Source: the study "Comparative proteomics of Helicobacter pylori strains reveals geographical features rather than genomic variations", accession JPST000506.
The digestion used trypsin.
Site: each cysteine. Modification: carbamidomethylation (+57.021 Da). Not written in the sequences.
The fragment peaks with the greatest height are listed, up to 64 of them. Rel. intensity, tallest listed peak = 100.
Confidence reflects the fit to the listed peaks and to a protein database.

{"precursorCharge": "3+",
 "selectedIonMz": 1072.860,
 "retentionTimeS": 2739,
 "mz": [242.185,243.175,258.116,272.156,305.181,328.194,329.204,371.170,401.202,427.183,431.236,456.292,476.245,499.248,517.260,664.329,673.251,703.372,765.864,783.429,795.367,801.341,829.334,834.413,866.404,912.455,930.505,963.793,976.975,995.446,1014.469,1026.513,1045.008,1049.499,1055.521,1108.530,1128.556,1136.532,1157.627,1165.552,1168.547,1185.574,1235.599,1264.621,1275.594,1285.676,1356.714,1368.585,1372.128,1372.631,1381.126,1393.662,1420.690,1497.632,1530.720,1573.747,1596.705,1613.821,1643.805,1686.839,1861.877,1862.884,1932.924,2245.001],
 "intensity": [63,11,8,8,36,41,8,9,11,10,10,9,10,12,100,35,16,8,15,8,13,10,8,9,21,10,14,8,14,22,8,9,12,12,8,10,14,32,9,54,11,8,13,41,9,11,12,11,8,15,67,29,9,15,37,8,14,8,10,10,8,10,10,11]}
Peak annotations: [(305.18, "y3+ +GTK"), (517.26, "y5+ +PD"), (664.33, "y6+ +F"), (795.37, "y7+ +M"), (866.40, "y8+ +A"), (995.45, "y9+ +E"), (1108.53, "y10+ +I"), (1165.55, "y11+ +G"), (1264.62, "y12+ +V"), (1393.66, "y13+ +E"), (1530.72, "y14+ +H"), (765.86, "y14++"), (1643.81, "y15+ +I"), (1861.88, "y17+ +SM"), (1932.92, "y18+ +A"), (1045.01, "y20++ +GV"), (1381.13, "y26++"), (783.43, "b7+"), (1128.56, "b10+ +VMD"), (1185.57, "b11+ +G"), (1573.75, "b15+"), (1686.84, "b16+ +I"), (912.46, "b17++ +H"), (976.98, "b18++ +E"), (1026.51, "b19++ +V"), (499.25, "y5-H2O+"), (1372.13, "y26-H2O++"), (1168.55, "b11-NH3+"), (242.19, "int LK"), (427.18, "int PDDV"), (673.25, "int PDDVMD"), (1372.63, "y26-H2O++ 13C"), (1862.88, "y17+ 13C")]
Peptide call: TLLKPDDVMDGVASMIHEVGIEAMFPDGTK
Confidence in the match: near certain
Other candidates: none close
Modifications: none | Bonds covered: 18 of 29 | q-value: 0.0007 | Neutral mass: 3215.558 Da | Residues whose order the peaks leave open: T1-K4, P5-D7, V8-D10, S14-M15, P26-D27, G28-K30